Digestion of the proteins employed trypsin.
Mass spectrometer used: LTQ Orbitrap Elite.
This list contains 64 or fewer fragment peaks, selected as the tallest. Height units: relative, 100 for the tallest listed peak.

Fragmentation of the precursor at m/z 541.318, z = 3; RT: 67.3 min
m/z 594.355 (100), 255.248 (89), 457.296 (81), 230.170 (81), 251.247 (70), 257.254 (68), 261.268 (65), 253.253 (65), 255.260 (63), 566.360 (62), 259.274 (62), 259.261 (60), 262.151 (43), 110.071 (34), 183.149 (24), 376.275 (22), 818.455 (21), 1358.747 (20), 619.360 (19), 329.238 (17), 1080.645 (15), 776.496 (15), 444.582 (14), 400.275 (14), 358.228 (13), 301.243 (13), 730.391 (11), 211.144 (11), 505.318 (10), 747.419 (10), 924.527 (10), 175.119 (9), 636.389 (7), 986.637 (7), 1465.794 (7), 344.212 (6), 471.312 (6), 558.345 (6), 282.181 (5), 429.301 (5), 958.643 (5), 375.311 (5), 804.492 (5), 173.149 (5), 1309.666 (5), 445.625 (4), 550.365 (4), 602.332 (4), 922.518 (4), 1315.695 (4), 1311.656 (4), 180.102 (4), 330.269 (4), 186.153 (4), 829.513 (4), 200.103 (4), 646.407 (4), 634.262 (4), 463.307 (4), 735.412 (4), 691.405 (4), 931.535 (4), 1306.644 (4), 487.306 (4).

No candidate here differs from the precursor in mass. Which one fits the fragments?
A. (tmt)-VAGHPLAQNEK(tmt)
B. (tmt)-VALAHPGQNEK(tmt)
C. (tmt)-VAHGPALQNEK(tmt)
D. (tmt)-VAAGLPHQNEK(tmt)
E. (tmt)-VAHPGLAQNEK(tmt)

A
Compare the matched b and y ions: 12 for A, 6 for B, 9 for C, 7 for D and 10 for E.

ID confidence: very high
Ion assignments:
| m/z | ion |
|---|---|
| 110.071 | immonium H |
| 230.170 | tag ion |
| 282.181 | internal-PLA |
| 301.243 | a_1 |
| 329.238 | b_1 |
| 376.275 | y_1 |
| 400.275 | b_2 |
| 429.301 | a_3 |
| 457.296 | b_3 |
| 487.306 | y_2-18 |
| 505.318 | y_2 |
| 566.360 | a_4 |
| 594.355 | b_4 |
| 602.332 | y_3-17 |
| 619.360 | y_3 |
| 691.405 | b_5 |
| 730.391 | y_4-17 |
| 747.419 | y_4 |
| 776.496 | a_6 |
| 804.492 | b_6 |
| 818.455 | y_5 |
| 931.535 | y_6 |